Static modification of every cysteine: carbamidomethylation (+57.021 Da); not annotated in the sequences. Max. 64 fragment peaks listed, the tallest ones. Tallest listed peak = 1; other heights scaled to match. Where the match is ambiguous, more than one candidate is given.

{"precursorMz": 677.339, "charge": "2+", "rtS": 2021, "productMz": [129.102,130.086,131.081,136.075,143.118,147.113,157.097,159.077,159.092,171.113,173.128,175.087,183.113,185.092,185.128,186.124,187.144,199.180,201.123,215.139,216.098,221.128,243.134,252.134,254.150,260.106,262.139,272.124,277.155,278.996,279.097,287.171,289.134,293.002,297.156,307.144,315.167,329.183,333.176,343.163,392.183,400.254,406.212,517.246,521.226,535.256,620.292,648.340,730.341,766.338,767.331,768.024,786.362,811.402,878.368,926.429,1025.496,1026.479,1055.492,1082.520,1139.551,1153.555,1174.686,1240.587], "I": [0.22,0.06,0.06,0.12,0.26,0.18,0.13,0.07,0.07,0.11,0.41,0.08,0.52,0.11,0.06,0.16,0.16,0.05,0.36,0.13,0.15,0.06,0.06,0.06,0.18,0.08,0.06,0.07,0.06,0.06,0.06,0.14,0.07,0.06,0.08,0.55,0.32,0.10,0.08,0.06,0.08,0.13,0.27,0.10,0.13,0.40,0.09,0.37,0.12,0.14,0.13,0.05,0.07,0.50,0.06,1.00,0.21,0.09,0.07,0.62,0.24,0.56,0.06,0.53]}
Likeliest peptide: ISAGVDYLEVCK, probability 0.99
Elemental formula: C59H96N14O20S
Cleavages seen: 11 of 11
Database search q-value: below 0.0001
Source protein: Uncharacterized protein (Fjoh_4680, A5FAU6)
Position in protein: 154-165
Order taken from the database: none
Fragment annotation: 147.113: y1; 307.144: y2; 406.212: y3; 535.256: y4; 648.340: y5; 811.402: y6; 926.429: y7; 1025.496: y8; 1082.520: y9; 1153.555: y10; 1240.587: y11; 201.123: b2; 329.183: b4; 129.102: y1-H2O; 130.086: y1-NH3; 289.134: y2-H2O; 517.246: y4-H2O; 183.113: b2-H2O; 254.150: b3-H2O; 173.128: a2; 131.081: SA-CO internal; 157.097: GV internal; 159.077: SA internal; 215.139: LE-CO internal; 216.098: SAG internal; 243.134: LE internal; 260.106: VC internal; 272.124: GVD internal; 277.155: YL internal; 279.097: DY internal; 315.167: SAGV internal; 343.163: AGVD internal; 392.183: DYL internal; 521.226: DYLE internal; 136.075: imm(Y)

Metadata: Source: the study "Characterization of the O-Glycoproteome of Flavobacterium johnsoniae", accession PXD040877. Source species: Flavobacterium johnsoniae UW101. Protein cleavage by trypsin. The measurements were made on Orbitrap Fusion Lumos.